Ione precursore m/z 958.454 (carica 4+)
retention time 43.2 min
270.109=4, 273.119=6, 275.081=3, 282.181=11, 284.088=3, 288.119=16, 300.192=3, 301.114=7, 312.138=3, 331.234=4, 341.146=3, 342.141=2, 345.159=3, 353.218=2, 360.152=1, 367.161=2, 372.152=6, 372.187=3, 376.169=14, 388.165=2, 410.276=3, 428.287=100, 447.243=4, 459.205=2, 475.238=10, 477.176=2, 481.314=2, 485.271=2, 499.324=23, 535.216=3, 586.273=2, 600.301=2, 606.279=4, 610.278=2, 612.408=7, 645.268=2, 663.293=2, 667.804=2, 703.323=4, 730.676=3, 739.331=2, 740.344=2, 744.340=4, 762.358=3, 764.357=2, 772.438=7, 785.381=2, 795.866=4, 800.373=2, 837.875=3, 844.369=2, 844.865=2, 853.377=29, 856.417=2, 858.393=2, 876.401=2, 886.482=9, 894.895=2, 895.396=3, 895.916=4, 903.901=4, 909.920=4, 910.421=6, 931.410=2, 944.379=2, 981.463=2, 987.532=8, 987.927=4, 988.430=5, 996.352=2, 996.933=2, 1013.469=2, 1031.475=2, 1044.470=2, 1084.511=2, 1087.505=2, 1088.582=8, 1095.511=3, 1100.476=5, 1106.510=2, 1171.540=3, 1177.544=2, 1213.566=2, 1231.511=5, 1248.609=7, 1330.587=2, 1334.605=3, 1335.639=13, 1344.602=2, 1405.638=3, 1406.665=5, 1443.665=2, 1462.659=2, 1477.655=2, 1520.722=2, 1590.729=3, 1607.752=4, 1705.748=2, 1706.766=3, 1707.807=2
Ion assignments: 270.11 -> b3-H2O; 273.12 -> int. SNA; 275.08 -> int. NC[+57.0215]; 282.18 -> int. LAP; 288.12 -> b3; 300.19 -> int. IVS; 301.11 -> int. GQD; 331.23 -> y3; 345.16 -> int. C[+57.0215]LA; 353.22 -> int. APIA; 360.15 -> int. SNAS; 367.16 -> b4-H2O; 372.15 -> int. AGQD; 372.19 -> int. VSNA; 376.17 -> int. PMF; 388.17 -> int. NC[+57.0215]L; 410.28 -> y4-H2O; 428.29 -> y4; 459.21 -> int. NC[+57.0215]LA; 475.24 -> int. PMFV; 477.18 -> int. C[+57.0215]TTN; 499.32 -> y5; 612.41 -> y6; 645.27 -> b6-H2O; 744.34 -> b7-H2O; 772.44 -> y7; 795.87 -> y15-NH3(2+); 886.48 -> y8; 987.53 -> y9; 1087.51 -> y21-NH3(2+); 1088.58 -> y10; 1248.61 -> y11; 1335.64 -> y12; 1406.67 -> y13; 1520.72 -> y14; 1590.73 -> y15-NH3; 1607.75 -> y15
Sequence: DATPMFVM[+15.9949]GVNHASYAGQDIVSNASC[+57.0215]TTNC[+57.0215]LAPIAK at M+3 [fair]
Observed mass: 3829.787 Da (M+3 peak)

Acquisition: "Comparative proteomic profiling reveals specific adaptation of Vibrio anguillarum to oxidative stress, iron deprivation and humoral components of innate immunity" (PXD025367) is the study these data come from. The origin of the sample is Vibrio anguillarum. Cleavage enzyme: trypsin. For these measurements the instrument was Q Exactive and fragmentation was done by HCD.